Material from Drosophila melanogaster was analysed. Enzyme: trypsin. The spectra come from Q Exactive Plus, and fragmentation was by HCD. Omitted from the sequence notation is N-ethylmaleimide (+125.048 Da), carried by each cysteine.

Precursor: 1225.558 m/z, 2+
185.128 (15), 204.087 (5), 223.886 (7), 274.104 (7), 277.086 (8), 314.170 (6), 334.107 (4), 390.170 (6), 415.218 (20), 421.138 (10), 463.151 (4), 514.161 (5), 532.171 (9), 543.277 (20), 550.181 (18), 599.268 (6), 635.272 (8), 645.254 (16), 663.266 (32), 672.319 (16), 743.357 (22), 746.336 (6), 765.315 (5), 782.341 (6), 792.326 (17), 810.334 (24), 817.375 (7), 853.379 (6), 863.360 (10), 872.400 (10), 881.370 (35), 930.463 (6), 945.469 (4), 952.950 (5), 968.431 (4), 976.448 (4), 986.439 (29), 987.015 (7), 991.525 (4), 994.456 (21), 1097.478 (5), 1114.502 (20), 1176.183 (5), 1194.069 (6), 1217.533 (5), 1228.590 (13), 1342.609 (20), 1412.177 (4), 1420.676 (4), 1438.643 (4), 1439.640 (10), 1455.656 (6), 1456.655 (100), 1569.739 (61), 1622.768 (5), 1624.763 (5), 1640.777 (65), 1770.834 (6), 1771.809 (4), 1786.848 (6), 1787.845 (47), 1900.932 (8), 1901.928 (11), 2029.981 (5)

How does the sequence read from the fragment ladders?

Precursor m/z = 1225.558, charge = 2+, neutral mass = 2449.101 Da.

From the C-terminus, the y series, with water plus one proton (19.018) as its origin:
y1 185.128: +166.110 = R(+10.01)
y2 314.170: +129.042 = E
y3 415.218: +101.048 = T
y4 543.277: +128.059 = Q
y5 672.319: +129.042 = E
y6 743.357: +71.038 = A
y7 872.400: +129.043 = E
y8 986.439: +114.039 = N
y9 1114.502: +128.063 = Q
y11 1342.609: +228.107 = a gap consistent with D + L/I, or E + V, or M + P
y12 1456.655: +114.046 = N
y13 1569.739: +113.084 = L/I
y14 1640.777: +71.038 = A
y15 1787.845: +147.068 = F
y16 1900.932: +113.087 = L/I
y17 2029.981: +129.049 = E
Whole peptide (MH+) minus the last y ion: 420.13 = a stretch that the mass alone does not identify

The b series is read from the N-terminus and starts from a proton (1.007):
b ion 274.104: +273.097 = a gap consistent with S + W
b ion 421.138: +147.034 = M(+15.99)
b ion 550.181: +129.043 = E
b ion 663.266: +113.085 = L/I
b ion 810.334: +147.068 = F
b ion 881.370: +71.036 = A
b ion 994.456: +113.086 = L/I

These steps get as far as <gap 273.097>M[Oxidation]ELFALN<gap 228.107>QNEAEQTER[Label:13C(6)15N(4)], leaving the gaps open. L is written for L/I.

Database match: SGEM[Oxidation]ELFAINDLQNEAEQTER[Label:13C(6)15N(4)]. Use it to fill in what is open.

273.097 Da is SGE, whose residues add up to 273.096.
228.107 Da is DL, whose residues add up to 228.111.
Total: 2449.094 Da calculated, 2449.101 Da from the precursor.

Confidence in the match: confident
Marked peaks: y1 185.128; b3 274.104; int(EM[Oxidation]) 277.086; y2 314.170; int(GEM[Oxidation]) 334.107; int(M[Oxidation]EL) 390.170; y3 415.218; b4 421.138; int(GEM[Oxidation]E) 463.151; b5-H2O 532.171; y4 543.277; b5 550.181; b6-CH4SO 599.268; a6 635.272; b6-H2O 645.254; b6 663.266; y5 672.319; y6 743.357; b7-CH4SO 746.336; a7 782.341; b7-H2O 792.326; b7 810.334; b8-CH4SO 817.375; a8 853.379; b8-H2O 863.360; y7 872.400; b8 881.370; b9-CH4SO 930.463; y8-H2O 968.431; b9-H2O 976.448; y8 986.439; b9 994.456; y9-NH3 1097.478; y9 1114.502; y11 1342.609; y12-H2O 1438.643; y12-NH3 1439.640; y12 1456.655; y13 1569.739; y14-H2O 1622.768; y14 1640.777; y15-NH3 1770.834; y15 1787.845; y16 1900.932; y16 isotope 1901.928; y17 2029.981